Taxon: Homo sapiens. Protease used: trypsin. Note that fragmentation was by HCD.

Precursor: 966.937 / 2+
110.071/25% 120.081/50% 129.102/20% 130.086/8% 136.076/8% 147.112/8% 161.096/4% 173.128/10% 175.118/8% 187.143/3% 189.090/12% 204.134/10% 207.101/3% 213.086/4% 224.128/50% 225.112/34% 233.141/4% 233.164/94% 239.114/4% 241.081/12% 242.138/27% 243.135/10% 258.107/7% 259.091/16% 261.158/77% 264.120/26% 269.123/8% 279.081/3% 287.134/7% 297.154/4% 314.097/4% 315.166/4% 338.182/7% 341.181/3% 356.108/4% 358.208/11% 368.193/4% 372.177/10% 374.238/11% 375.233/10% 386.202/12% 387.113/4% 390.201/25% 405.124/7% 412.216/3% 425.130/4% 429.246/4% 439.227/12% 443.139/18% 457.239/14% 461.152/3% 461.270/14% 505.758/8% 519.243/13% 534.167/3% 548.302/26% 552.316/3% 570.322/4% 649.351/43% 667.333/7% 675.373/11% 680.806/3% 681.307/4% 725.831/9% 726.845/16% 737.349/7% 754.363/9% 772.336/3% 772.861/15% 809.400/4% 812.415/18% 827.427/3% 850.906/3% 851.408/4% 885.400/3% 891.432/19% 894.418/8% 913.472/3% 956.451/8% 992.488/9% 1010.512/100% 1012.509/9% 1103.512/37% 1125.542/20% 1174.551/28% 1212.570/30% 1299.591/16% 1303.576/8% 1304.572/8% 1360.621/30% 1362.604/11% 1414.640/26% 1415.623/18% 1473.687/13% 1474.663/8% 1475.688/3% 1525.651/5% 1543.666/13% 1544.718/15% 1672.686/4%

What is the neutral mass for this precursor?
1931.859 Da = 2 × (m/z − 1.00728).

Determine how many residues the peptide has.
Number of residues: 18.

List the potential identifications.
FLEEN(+0.98)SSDPTYTSSLGGK 99%

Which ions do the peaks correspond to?
120.08 immonium F, 129.10 y1-18, 130.09 y1-17, 136.08 immonium Y, 147.11 y1, 204.13 y2, 213.09 int DP, 233.16 a2, 241.08 int EE-18, 243.14 int LE, 259.09 int EE, 261.16 b2, 315.17 int SLGG, 372.18 int LEE, 374.24 y4, 390.20 b3, 405.12 int N(+0.98)SSD, 457.24 y9^2+, 461.15 int EEN(+0.98)S, 461.27 y5, 505.76 y10^2+, 519.24 b4, 548.30 y6, 649.35 y7, 772.34 y15^2+, 812.42 y8, 913.47 y9, 992.49 y10-18, 1010.51 y10, 1125.54 y11, 1212.57 y12, 1299.59 y13, 1414.64 y14, 1525.65 y15-18, 1543.67 y15

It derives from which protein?
Ephrin type-B receptor 4 (EPHB4, P54760), residues 764 to 781.

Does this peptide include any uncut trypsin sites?
Zero.